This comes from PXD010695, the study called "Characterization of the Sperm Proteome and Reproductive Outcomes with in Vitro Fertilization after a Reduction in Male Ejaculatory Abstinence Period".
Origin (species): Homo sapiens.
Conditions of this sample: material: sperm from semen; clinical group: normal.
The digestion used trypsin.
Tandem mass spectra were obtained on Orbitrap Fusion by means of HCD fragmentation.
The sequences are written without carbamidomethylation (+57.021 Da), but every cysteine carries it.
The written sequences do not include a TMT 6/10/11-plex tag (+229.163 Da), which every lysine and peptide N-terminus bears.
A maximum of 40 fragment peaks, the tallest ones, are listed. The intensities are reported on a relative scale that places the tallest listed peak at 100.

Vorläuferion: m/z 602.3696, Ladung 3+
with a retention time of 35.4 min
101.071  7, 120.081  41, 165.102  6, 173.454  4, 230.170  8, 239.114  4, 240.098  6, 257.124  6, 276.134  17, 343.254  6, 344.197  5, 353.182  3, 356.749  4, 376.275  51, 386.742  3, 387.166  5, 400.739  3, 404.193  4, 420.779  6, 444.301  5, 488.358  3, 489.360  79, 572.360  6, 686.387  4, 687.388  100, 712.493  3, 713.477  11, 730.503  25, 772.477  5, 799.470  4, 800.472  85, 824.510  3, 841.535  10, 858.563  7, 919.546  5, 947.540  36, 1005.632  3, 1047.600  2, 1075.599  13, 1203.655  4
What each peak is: 376.28 (y1), 489.36 (y2), 730.50 (y4), 858.56 (y5), 1005.63 (y6), 343.25 (b1), 444.30 (b2), 572.36 (b3), 687.39 (b4), 800.47 (b5), 947.54 (b6), 1075.60 (b7), 1203.66 (b8), 712.49 (y4-H2O), 713.48 (y4-NH3), 841.54 (y5-NH3), 772.48 (a5), 919.55 (a6), 1047.60 (a7), 257.12 (int QQ), 276.13 (int FQ), 404.19 (int FQQ), 101.07 (Imm-Q), 120.08 (Imm-F), 230.17 (whole tag)
Proposed peptide: ITQDIFQQLLK (prob. 0.99)
Theoretical neutral mass: 1804.0864 Da | Mass error: +0.3 ppm | Explained intensity: 90% | Bond coverage: 10 of 10 | Source protein: Methionine--tRNA ligase, cytoplasmic (MARS1, P56192) | Protein positions: 365-375 | Protein's organism: Homo sapiens | Observed mass: 1804.087 Da | Stretches of unproven order: none